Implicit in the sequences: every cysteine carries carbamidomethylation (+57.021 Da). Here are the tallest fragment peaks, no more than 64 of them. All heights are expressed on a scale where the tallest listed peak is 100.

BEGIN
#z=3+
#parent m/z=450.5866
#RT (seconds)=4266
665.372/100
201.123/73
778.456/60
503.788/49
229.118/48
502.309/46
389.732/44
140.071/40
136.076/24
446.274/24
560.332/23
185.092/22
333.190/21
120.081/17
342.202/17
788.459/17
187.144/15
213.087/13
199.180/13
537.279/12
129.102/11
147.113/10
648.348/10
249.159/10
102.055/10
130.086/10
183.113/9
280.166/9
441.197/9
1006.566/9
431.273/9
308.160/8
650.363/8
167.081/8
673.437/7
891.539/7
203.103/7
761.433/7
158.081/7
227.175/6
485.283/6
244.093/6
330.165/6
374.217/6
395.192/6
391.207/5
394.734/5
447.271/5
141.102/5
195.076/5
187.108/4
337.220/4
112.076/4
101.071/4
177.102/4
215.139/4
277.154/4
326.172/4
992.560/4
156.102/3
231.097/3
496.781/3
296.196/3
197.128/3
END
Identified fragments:
101.071: imm. Q
102.055: a_1
129.102: y_1-18
130.086: y_1-17
136.076: imm. Y
147.113: y_1
187.144: int TL-28
197.128: int TL-18
199.180: int IL-28
201.123: int LD-28
203.103: a_2
213.087: b_2-18
215.139: int TL
227.175: int IL
229.118: int LD
231.097: b_2
249.159: int LY-28
277.154: int LY
326.172: b_3-18
330.165: int TLD
333.190: y_5(2+)
342.202: int LDI
389.732: y_6(2+)
391.207: int YAR
431.273: y_3
441.197: b_4-18
446.274: y_7(2+)
485.283: y_4-17
502.309: y_4
503.788: y_8(2+)
560.332: y_9(2+)
648.348: y_5-17
665.372: y_5
761.433: y_6-17
778.456: y_6
891.539: y_7
1006.566: y_8
Ranked matches:
* ETLDILYARQK (99%)
PTMs: none; Theoretical neutral mass: 1348.7351 Da; Error: +2.1 ppm; Bond coverage: 8 of 10; Protein's organism: Homo sapiens; Measured neutral mass: 1348.738 Da; Residues whose order the peaks leave open: E1-T2, R9-Q10

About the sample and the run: The sample was obtained from Homo sapiens. Recorded for this sample: method: Q Exactive, LC-MS/MS. Proteolytic enzyme: trypsin. Frag. method: HCD.